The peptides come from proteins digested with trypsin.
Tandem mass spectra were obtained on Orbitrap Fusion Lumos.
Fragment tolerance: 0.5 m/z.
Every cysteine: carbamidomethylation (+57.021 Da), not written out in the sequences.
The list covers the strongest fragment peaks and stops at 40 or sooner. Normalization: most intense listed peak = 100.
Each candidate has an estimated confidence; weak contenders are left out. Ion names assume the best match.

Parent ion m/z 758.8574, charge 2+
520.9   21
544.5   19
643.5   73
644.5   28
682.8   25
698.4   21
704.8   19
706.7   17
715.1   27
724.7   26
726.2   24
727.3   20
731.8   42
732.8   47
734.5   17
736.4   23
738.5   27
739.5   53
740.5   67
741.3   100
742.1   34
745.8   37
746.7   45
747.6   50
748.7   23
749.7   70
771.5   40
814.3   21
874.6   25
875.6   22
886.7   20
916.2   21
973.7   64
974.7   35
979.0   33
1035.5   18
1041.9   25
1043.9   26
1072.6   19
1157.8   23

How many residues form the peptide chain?
It has 13 residues.

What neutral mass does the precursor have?
With 1.00728 as the proton mass, (m/z − 1.00728) × 2 = 1515.700 Da.

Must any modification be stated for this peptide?
No, none to report.

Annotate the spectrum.
y5 643.5, y6 771.5, y7 886.7, y8 973.7, y9 1072.6, b5 544.5, b7 746.7, b8 874.6, b10 1157.8, precursor-H2O++ 749.7, y5 iso1 644.5, y8 iso1 974.7

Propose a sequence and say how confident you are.
VSEEVSDQPWGQR
Certainty: 99%

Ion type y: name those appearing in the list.
y5, y6, y7, y8 and y9.